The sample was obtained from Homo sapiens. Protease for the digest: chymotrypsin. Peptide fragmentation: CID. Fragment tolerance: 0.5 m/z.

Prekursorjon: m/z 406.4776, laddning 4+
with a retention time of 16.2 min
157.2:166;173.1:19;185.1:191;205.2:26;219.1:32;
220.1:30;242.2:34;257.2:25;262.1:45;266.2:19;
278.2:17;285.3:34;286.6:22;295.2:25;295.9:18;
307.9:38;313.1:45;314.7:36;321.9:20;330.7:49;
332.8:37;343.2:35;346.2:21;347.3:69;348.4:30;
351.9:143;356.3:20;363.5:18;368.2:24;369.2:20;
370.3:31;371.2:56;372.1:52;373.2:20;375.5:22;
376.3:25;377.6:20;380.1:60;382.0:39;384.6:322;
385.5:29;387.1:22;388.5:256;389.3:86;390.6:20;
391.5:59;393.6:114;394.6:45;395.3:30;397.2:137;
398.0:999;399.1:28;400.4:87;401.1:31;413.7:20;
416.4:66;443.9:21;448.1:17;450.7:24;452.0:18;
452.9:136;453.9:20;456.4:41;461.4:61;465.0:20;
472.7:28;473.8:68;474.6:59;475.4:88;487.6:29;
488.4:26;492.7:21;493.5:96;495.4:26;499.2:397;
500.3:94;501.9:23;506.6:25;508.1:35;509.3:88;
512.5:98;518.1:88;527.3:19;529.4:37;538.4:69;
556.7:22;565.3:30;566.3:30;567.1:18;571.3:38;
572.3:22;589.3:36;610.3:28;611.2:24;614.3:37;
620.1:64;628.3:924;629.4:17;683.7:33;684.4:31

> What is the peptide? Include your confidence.
KKKYEDEINKRTA
Match confidence: 0.99

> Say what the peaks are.
499.2 is y12+++, 351.9 is y6++, 397.2 is b6++, 475.4 is y4, 518.1 is b8++, 347.3 is y3, 589.3 is y5, 257.2 is b2